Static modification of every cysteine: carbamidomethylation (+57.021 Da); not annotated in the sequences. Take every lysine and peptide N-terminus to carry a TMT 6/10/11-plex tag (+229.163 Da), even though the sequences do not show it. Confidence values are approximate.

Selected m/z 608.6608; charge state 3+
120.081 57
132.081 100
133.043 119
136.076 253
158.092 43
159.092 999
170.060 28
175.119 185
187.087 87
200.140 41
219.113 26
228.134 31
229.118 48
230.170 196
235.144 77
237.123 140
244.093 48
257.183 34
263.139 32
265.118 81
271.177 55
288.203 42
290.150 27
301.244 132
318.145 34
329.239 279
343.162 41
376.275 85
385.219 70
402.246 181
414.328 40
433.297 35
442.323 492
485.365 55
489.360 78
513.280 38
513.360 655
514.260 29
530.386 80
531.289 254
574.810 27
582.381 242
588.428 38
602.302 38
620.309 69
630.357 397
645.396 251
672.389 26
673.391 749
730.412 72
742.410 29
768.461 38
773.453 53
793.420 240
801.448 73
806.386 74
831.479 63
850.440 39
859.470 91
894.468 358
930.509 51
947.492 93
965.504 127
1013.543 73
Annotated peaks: y1 +R at 175.12; y2 +L at 288.20; y3 +N at 402.25; y4 +E at 531.29; y5 +V at 630.36; y6 +Y at 793.42; y7 +T at 894.47; y8 +A at 965.50; b1 +V at 329.24; b2 +L at 442.32; b3 +A at 513.36; b4 +C at 673.39; b5 +W at 859.47; b6 +A at 930.51; y1-NH3 at 158.09; y2-NH3 at 271.18; y3-NH3 at 385.22; y4-H2O at 513.28; y4-NH3 at 514.26; y8-H2O at 947.49; b7-H2O at 1013.54; a1 at 301.24; a2 at 414.33; a3 at 485.37; a4 at 645.40; a5 at 831.48; NL-CO internal at 200.14; NL internal at 228.13; VE internal at 229.12; YV-CO internal at 235.14; TY-CO internal at 237.12; EN internal at 244.09; YV internal at 263.14; TY internal at 265.12; VEN internal at 343.16; imm. C(cam) at 133.04; imm. Y at 136.08; imm. W at 159.09; cleaved tag at 230.17
Candidate peptides:
* VLACWATYVENLR (confidence 99%)
Modifications: only the fixed ones; Formula: C80[13C]4H131N20[15N]O22S; Theoretical neutral mass: 1822.9603 Da; Share of listed intensity explained: 83%; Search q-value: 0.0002; Source protein: Nesprin-2 (SYNE2, Q8WXH0); Residues: 584-596; Order taken from the database: none

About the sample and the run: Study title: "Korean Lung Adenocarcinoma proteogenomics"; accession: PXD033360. The sample was prepared from Homo sapiens. Recorded for this sample: material: lung tissue; clinical group: never-smoker lung adenocarcinoma without EGFR or ALK alteration; extract: tryptic peptides, high-pH reversed-phase fraction, global proteome; fraction: 1. Proteolytic enzyme: trypsin. Spectra were acquired by HCD fragmentation; the instrument was Q Exactive.